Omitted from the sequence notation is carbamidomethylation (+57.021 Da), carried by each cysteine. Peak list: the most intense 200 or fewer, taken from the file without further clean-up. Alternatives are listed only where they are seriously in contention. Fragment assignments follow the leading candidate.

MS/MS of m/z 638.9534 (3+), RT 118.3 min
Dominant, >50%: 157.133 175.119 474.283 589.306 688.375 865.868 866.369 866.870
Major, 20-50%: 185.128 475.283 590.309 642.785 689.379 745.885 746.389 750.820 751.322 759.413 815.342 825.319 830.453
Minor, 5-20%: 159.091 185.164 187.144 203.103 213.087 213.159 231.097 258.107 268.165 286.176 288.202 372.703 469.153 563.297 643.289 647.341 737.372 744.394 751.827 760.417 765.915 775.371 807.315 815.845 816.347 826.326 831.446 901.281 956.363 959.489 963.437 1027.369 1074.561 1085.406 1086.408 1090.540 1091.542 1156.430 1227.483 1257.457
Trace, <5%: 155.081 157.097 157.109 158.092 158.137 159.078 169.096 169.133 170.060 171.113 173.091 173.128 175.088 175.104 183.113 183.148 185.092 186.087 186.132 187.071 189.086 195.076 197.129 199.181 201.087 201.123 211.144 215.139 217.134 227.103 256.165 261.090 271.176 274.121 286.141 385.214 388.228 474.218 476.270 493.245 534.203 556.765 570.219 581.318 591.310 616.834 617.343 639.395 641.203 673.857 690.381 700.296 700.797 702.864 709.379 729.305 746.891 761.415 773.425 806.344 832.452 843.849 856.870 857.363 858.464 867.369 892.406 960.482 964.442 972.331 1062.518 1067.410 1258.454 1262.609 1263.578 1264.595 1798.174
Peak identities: 175.12 (y1+ +R) | 288.20 (y2+ +L) | 474.28 (y3+ +W) | 589.31 (y4+ +D) | 688.38 (y5+ +V) | 759.41 (y6+ +A) | 830.45 (y7+ +A) | 959.49 (y8+ +E) | 1090.54 (y9+ +M) | 642.79 (y11++ +GD[Cation:Na]) | 700.30 (y12++ +D) | 750.82 (y13++ +T) | 815.34 (y14++ +E) | 865.87 (y15++ +T) | 185.13 (b2+ +AL) | 286.18 (b3+ +T) | 825.32 (b8+) | 956.36 (b9+ +M) | 1085.41 (b10+ +E) | 1156.43 (b11+ +A) | 1227.48 (b12+ +A) | 157.11 (y1-H2O+) | 158.09 (y1-NH3+) | 271.18 (y2-NH3+) | 806.34 (y14-H2O++) | 856.87 (y15-H2O++) | 268.17 (b3-H2O+) | 807.32 (b8-H2O+) | 157.13 (a2+) | 171.11 (internal AV) | 173.09 (internal EA-CO) | 187.14 (internal LT-CO) | 197.13 (internal LT-H2O) | 201.09 (internal EA) | 203.10 (internal TE-CO) | 213.09 (internal TE-H2O) | 215.14 (internal LT) | 231.10 (internal TE) | 261.09 (internal ME) | 286.14 (internal AVD) | 159.09 (W immonium) | 158.14 (a2+ iso1) | 186.13 (b2+ iso1) | 475.28 (y3+ iso1) | 590.31 (y4+ iso1) | 591.31 (y4+ iso2) | 643.29 (y11++ iso1) | 689.38 (y5+ iso1) | 690.38 (y5+ iso2) | 700.80 (y12++ iso1) | 751.32 (y13++ iso1) | 751.83 (y13++ iso2) | 760.42 (y6+ iso1) | 761.42 (y6+ iso2) | 815.85 (y14++ iso1) | 816.35 (y14++ iso2) | 826.33 (b8+ iso1) | 866.37 (y15++ iso1) | 866.87 (y15++ iso2) | 867.37 (y15++ iso3) | 1086.41 (b10+ iso1) | 1091.54 (y9+ iso1)
Best candidate: ALTETDGDMEAAVDWLR with a sodium ion in place of a proton (+21.982 Da); the site is not settled
Confidence: 90%
Source protein: Elongation factor Ts (tsf, Q5LRZ5)
Taxon: Ruegeria pomeroyi

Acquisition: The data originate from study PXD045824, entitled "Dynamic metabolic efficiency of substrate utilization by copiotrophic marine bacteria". The study covers Alteromonas macleodii and Ruegeria pomeroyi DSS-3. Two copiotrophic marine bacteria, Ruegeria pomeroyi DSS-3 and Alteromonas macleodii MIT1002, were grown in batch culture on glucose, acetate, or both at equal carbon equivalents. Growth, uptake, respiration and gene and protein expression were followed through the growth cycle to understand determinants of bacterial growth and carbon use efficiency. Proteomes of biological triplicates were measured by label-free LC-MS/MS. Experimental condition: strain: DSS-3; material: cells; medium: acetate. The digestion used trypsin. MS instrument: Orbitrap Fusion.